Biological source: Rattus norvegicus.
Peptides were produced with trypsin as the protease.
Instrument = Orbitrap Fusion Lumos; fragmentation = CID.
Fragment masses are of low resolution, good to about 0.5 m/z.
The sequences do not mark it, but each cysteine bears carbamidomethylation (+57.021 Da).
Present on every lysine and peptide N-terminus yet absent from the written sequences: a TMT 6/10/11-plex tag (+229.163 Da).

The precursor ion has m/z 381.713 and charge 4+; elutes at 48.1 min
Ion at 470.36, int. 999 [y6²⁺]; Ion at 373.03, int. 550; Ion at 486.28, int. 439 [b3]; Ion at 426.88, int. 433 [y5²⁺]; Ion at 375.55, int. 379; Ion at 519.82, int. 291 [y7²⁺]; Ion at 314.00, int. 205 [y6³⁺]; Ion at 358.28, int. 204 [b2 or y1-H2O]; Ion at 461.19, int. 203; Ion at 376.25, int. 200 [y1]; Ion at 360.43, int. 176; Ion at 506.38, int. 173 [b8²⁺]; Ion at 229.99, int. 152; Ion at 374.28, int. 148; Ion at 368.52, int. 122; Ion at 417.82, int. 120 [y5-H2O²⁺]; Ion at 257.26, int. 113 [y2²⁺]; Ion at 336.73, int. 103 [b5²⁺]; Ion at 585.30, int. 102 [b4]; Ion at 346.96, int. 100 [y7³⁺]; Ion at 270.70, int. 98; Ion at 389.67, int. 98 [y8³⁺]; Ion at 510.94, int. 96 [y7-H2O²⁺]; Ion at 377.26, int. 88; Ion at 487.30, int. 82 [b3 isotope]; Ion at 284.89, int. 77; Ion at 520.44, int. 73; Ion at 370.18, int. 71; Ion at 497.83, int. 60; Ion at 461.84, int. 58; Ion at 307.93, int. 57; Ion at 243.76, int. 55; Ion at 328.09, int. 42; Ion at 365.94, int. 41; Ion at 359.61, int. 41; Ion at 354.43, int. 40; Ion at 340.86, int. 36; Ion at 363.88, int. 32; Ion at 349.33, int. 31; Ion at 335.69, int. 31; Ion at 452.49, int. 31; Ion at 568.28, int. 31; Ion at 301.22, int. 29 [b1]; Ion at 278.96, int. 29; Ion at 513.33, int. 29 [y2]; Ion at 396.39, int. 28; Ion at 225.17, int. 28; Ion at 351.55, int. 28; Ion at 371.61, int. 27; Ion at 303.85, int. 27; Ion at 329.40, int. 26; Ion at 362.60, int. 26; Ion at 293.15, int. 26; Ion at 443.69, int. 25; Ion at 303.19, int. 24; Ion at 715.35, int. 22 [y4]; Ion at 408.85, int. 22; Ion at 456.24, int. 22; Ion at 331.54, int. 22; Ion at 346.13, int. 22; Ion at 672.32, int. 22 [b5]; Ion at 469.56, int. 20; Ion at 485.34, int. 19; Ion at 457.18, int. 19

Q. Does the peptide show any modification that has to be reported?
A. None to report.

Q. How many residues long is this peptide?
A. It contains 10 residues.

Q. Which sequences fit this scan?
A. AGQVSHSDHK (99%)

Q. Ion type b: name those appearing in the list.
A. b1, b3, b4, b5 and b8.